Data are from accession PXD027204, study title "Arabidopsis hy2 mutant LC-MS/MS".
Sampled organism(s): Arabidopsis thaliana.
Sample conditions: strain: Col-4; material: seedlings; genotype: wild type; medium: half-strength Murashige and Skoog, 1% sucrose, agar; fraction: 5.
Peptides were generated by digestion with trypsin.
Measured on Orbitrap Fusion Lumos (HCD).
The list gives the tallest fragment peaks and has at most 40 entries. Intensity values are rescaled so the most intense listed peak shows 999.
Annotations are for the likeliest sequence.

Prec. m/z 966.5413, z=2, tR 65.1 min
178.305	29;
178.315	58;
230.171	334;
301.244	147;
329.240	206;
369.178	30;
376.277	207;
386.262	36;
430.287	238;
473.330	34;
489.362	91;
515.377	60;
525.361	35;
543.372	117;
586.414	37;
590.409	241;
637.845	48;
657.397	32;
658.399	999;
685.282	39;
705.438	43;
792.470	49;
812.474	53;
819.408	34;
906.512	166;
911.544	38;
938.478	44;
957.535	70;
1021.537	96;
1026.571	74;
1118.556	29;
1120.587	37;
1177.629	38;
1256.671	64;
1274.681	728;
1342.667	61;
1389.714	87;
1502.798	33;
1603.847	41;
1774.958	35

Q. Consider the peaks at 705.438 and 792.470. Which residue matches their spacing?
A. The gap amounts to 87.032; the matching residue is serine (S) at residue mass 87.032.

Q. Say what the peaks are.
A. 230.171 = tag ion; 301.244 = a1; 329.240 = b1; 369.178 = internal DPGV; 376.277 = y1; 430.287 = b2; 489.362 = y2; 515.377 = a3; 525.361 = b3-H2O; 543.372 = b3; 590.409 = y3; 637.845 = y10++; 658.399 = b4; 705.438 = y4; 792.470 = y5; 812.474 = b6; 906.512 = y6; 911.544 = b7; 957.535 = precursor-H2O++; 1021.537 = y7; 1026.571 = b8; 1177.629 = y9; 1256.671 = y10-H2O; 1274.681 = y10; 1342.667 = b11; 1389.714 = y11; 1502.798 = y12; 1603.847 = y13

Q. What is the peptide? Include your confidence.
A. (+229.16)-VTIDPGVDNSDTLK(+229.16) (prob. 0.99)

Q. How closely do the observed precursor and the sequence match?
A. The m/z should be 966.5381 in theory, so the error is +3.3 ppm.

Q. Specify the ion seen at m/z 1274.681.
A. At m/z 1274.681 the ion is y10, which denotes the last 10 residues (PGVDNSDTLK), charge 1+.